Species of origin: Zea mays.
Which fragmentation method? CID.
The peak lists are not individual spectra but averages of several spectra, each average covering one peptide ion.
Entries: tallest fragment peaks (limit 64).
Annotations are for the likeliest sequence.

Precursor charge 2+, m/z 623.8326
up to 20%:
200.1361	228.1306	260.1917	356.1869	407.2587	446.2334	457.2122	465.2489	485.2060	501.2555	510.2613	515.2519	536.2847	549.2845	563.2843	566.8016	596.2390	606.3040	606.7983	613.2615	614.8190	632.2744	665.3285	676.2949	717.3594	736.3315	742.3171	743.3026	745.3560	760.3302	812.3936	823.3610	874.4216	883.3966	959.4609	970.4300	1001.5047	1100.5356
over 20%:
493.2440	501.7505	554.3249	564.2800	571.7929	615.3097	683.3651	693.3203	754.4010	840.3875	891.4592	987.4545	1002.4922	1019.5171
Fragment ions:
260.19: y2 +LK
407.26: y3 +F
554.32: y4 +F
683.37: y5 +E
754.40: y6 +A
891.46: y7 +H
446.23: y7++
1019.52: y8 +Q
510.26: y8++
566.80: y9++ +L
228.13: b2 +NL
356.19: b3 +Q
493.24: b4 +H
564.28: b5 +A
693.32: b6 +E
840.39: b7 +F
987.45: b8 +F
1100.54: b9 +L
1001.50: y8-H2O
1002.49: y8-NH3
501.26: y8-H2O++
501.75: y8-NH3++
676.29: b6-NH3
823.36: b7-NH3
970.43: b8-NH3
200.14: a2
465.25: a4
536.28: a5
665.33: a6
812.39: a7
959.46: a8
614.82: p-H2O++
615.31: p-NH3++
485.21: int. HAEF
Proposed sequence: NLQHAEFFLK
ID confidence: near certain
Formula: C59H87N15O15 | Calculated mass: 1245.6506 Da | Share of listed intensity explained: 81%